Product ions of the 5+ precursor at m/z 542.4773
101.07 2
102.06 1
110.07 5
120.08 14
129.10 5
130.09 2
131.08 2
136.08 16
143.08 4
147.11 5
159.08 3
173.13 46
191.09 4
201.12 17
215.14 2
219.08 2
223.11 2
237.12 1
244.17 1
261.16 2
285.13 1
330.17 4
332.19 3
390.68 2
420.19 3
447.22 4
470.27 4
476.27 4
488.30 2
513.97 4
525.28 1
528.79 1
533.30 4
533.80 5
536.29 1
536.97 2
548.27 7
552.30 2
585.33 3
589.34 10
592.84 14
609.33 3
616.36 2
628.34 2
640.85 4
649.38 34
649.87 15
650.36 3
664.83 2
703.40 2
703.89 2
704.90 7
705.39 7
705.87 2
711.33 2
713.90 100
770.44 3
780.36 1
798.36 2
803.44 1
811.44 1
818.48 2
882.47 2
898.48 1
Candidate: TGPNLHGLFGRKTGQAAGFSYTDANK (probable, 90%)
Molecular formula: C119H182N36O37
Theoretical neutral mass: 2707.3467 Da
Explained intensity: 20%
Bonds covered: 9 of 25
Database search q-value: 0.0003
From protein: Cytochrome c, somatic (Cycs, P62897)
Measured neutral mass: 2707.350 Da
Order not shown by the fragments: T1-G2, P3-G18
Ion assignments: y1 +K at 147.11; y2 +N at 261.16; y2²⁺ at 131.08; y3 +A at 332.19; y4 +D at 447.22; y5 +T at 548.27; y6 +Y at 711.33; y7 +S at 798.36; b2 +TG at 159.08; b18²⁺ at 882.47; y1-H2O at 129.10; y1-NH3 at 130.09; y7-H2O at 780.36; y7-H2O²⁺ at 390.68; b7-H2O²⁺ at 330.17; immonium Q at 101.07; immonium H at 110.07; immonium F at 120.08; immonium Y at 136.08

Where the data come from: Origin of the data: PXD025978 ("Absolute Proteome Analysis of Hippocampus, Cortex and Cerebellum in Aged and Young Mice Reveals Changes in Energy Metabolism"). organism=Mus musculus. Experimental condition: strain: C57BL/10J; extract: SDS lysate, MED FASP LysC and trypsin digest. Protease for the digest: trypsin. Spectra were recorded on Q Exactive HF using HCD fragmentation.